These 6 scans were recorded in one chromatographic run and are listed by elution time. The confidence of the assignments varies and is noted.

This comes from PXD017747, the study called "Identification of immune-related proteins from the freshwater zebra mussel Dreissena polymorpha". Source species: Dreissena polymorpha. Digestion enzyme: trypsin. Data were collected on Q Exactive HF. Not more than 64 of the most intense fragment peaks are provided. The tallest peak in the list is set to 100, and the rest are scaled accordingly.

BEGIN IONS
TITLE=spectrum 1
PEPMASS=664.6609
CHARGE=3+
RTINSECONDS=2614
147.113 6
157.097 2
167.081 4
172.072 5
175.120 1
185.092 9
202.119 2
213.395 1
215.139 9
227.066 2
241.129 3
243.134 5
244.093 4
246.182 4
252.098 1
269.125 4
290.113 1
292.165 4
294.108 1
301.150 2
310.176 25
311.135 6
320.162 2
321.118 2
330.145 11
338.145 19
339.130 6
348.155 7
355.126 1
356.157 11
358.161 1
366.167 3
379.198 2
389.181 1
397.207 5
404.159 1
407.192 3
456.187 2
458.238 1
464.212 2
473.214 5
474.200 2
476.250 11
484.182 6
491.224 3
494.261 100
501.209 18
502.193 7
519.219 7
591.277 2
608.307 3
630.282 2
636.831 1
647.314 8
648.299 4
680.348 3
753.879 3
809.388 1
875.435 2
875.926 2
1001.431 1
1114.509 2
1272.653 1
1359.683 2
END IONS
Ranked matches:
* LEDQFSGDDSSRQPALVK (about even)
Precursor neutral mass: 1990.961 Da
Marked peaks: y1 at 147.113 | y2 at 246.182 | y12 at 1272.653 | y12²⁺ at 636.831 | y13 at 1359.683 | y13²⁺ at 680.348 | y14²⁺ at 753.879 | b2 at 243.134 | b3 at 358.161 | y15-NH3²⁺ at 809.388 | a2 at 215.139

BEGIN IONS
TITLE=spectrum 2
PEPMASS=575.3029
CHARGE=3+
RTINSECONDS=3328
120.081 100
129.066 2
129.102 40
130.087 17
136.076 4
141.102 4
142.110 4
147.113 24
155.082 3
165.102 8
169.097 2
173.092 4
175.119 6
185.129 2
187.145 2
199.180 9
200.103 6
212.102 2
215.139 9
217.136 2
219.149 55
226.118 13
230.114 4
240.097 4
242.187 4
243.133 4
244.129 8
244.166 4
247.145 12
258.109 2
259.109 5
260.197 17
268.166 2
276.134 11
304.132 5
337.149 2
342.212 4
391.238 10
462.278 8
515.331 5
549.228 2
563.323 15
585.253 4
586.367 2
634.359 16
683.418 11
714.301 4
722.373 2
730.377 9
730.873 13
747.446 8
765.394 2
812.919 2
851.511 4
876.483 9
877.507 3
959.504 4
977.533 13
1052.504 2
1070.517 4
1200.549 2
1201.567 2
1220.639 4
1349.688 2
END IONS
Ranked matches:
* VFQEDKTELATAMIK (almost certain)
From protein: C1q domain-containing protein (DPMN_190397, A0A9D4DU40)
Precursor neutral mass: 1722.887 Da
Order not fixed by the main ion series: E4-K6
Marked peaks: y1 at 147.113 | y2 at 260.197 | y3 at 391.238 | y4 at 462.278 | y5 at 563.323 | y6 at 634.359 | y7 at 747.446 | y8 at 876.483 | y9 at 977.533 | y12 at 1349.688 | y14²⁺ at 812.919 | b2 at 247.145 | y1-H2O at 129.102 | y1-NH3 at 130.087 | y2-H2O at 242.187 | y13-H2O²⁺ at 730.377 | y13-NH3²⁺ at 730.873 | a2 at 219.149 | int(AT-H2O) at 155.082 | int(AT) at 173.092 | int(LA) at 185.129 | int(EL-CO) at 215.139 | int(QE-CO) at 230.114 | int(QE-H2O) at 240.097 | int(EL) at 243.133 | int(DK) at 244.129 | int(QE) at 258.109 | int(FQ) at 276.134 | int(TAM) at 304.132 | imm F at 120.081

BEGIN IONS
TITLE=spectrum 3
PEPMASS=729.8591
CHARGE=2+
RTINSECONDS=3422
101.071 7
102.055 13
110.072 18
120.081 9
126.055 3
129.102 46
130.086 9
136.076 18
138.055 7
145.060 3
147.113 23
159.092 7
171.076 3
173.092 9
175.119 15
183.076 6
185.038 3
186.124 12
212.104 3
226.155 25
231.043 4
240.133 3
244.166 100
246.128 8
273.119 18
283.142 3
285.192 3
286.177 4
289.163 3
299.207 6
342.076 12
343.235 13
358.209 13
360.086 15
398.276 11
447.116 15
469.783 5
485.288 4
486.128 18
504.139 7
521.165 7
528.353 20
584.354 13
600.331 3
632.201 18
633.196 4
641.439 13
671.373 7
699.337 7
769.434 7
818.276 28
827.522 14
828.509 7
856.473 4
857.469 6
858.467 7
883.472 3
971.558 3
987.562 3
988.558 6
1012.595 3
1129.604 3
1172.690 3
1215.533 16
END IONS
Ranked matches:
* C[+39.9949]SESGQWIGKVPK (more likely than not)
Precursor neutral mass: 1457.704 Da
Marked peaks: y1 at 147.113 | y2 at 244.166 | y3 at 343.235 | y5 at 528.353 | y6 at 641.439 | y7 at 827.522 | y9 at 1012.595 | b2 at 231.043 | b3 at 360.086 | b4 at 447.116 | b5 at 504.139 | b6 at 632.201 | b7 at 818.276 | b11 at 1215.533 | y1-H2O at 129.102 | y1-NH3 at 130.086 | y2-H2O at 226.155 | y8-NH3²⁺ at 469.783 | b3-H2O at 342.076 | b5-H2O at 486.128 | int(SG) at 145.060 | int(GK) at 186.124 | int(SGQ) at 273.119 | int(GKV) at 285.192 | int(IGK) at 299.207 | int(IGKV) at 398.276 | int(WIGK) at 485.288 | imm Q at 101.071 | imm E at 102.055 | imm W at 159.092

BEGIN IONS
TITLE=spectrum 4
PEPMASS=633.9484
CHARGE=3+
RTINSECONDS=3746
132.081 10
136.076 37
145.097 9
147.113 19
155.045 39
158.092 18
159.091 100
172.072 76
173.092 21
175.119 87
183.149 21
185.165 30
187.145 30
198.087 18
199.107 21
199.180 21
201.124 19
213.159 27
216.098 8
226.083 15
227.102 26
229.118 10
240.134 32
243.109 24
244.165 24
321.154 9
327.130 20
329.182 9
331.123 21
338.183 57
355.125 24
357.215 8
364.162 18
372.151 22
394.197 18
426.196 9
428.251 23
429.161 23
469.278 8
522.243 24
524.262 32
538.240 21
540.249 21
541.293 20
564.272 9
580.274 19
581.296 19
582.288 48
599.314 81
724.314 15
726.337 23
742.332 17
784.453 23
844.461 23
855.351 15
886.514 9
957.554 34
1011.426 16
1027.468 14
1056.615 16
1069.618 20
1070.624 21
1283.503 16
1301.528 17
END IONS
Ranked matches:
* GNAEKVPESDM[+15.9949]W[+15.9949]WYR (about even)
* GNAEKVPESDM[+15.9949]WW[+15.9949]YR (less likely)
Precursor neutral mass: 1898.823 Da
Marked peaks for the leading candidate: y1 at 175.119 | y2 at 338.183 | y3 at 524.262 | y4 at 726.337 | y9 at 1301.528 | b2 at 172.072 | b3 at 243.109 | b4 at 372.151 | b6 at 599.314 | b10 at 1027.468 | y1-NH3 at 158.092 | y2-NH3 at 321.154 | b2-NH3 at 155.045 | b3-NH3 at 226.083 | b4-NH3 at 355.125 | b6-NH3 at 582.288 | int(PE-CO) at 199.107 | int(PE) at 227.102 | int(AEK) at 329.182 | int(EKV) at 357.215 | int(AEKV) at 428.251 | int(PESD) at 429.161 | imm Y at 136.076 | imm W at 159.091

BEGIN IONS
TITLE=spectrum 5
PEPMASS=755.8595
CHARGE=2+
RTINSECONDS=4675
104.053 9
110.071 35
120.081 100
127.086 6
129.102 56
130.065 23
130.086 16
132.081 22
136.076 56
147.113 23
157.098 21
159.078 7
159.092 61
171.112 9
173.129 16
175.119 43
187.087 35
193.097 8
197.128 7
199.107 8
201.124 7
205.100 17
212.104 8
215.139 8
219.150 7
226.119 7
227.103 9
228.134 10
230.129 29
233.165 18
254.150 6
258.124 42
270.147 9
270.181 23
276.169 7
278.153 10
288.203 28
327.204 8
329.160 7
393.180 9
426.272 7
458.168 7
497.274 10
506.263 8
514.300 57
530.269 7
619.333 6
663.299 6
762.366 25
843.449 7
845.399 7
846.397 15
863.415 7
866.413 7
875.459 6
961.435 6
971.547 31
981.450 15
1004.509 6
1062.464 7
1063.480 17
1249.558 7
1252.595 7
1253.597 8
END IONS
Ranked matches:
* AWASLDC[+57.0215]SLIDMK picked at isotope +1 (almost certain)
From protein: PurE domain-containing protein (DPMN_107714, A0A9D4QK77)
Precursor neutral mass: 1509.704 Da (M+1 peak)
Order not fixed by the main ion series: A1-W2, S4-D6, C7-L9
Marked peaks: y1 at 147.113 | y2 at 278.153 | y3 at 393.180 | y4 at 506.263 | y7 at 866.413 | y11 at 1252.595 | b2 at 258.124 | b3 at 329.160 | y1-H2O at 129.102 | y1-NH3 at 130.086 | a2 at 230.129 | imm M at 104.053 | imm W at 159.092 | y11 isotope at 1253.597

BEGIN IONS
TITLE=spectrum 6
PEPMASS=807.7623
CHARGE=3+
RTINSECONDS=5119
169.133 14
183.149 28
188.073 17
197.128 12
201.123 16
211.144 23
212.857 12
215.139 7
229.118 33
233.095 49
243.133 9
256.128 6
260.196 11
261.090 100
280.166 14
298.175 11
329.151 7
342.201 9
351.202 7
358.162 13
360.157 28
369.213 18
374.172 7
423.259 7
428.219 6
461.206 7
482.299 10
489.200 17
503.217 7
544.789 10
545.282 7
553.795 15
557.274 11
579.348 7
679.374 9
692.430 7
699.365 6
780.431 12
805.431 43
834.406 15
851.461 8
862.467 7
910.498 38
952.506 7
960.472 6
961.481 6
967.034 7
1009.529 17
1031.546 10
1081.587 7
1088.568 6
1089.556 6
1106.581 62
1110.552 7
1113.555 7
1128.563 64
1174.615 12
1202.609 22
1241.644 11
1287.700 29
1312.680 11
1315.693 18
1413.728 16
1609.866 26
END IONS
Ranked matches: no peptide assigned
Precursor neutral mass: 2420.265 Da